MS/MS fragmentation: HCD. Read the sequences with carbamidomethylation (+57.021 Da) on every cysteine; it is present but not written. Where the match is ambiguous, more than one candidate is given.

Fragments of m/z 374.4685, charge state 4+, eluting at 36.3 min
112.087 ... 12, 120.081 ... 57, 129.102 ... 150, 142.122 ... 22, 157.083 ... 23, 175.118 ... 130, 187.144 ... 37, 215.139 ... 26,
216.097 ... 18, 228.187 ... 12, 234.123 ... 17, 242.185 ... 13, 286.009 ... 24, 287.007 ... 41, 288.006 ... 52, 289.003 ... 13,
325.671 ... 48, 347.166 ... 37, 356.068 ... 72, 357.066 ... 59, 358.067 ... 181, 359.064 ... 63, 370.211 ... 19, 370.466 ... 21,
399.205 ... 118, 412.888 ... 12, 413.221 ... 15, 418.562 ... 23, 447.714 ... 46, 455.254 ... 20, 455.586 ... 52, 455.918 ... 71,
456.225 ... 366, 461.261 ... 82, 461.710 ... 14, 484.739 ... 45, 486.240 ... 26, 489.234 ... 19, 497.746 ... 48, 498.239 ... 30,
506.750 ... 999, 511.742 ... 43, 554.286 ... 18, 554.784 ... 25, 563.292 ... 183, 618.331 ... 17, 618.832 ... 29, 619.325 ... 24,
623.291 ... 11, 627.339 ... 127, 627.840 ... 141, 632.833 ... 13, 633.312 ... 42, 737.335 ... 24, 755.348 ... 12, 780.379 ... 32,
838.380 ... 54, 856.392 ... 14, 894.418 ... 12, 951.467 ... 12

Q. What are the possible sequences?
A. LKKITNFFRGDR (prob. 99%)

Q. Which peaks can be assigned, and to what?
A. y8(2+) 506.750, y7(2+) 456.225, y9(2+) 563.292, y10(2+) 13C 627.840, y1 175.118, y10(2+) 627.339, y6(2+) 399.205, y11(3+) 461.261, imm. F 120.081, y8-H2O(2+) 497.746, y5(2+) 325.671, y7-NH3(2+) 447.714, y5-NH3 633.312, int IT-CO 187.144, y3 347.166, y6-NH3 780.379, y8-NH3(2+) 498.239, y10-NH3(2+) 618.832, int IT 215.139, y4-NH3 486.240, y9-NH3(2+) 554.784, y10(3+) 418.562, p-NH3(4+) 370.211, y9-H2O(2+) 554.286, int TN 216.097, y10-H2O(2+) 618.331, b2 242.185, y7-NH3 894.418, imm. R-NH3 112.087

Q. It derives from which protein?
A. Caspase-3 (CASP3, P42574), residues 136 to 147.

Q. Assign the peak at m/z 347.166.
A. m/z: 347.166 | Ion: y3 | Description: the last 3 residues (GDR), charge 1+

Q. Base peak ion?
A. The peak at m/z 506.750 is assigned to y8(2+), which represents the last 8 residues (TNFFRGDR), charge 2+.

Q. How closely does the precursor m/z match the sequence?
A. The theoretical m/z is 374.4689, which gives an error of -1.2 ppm.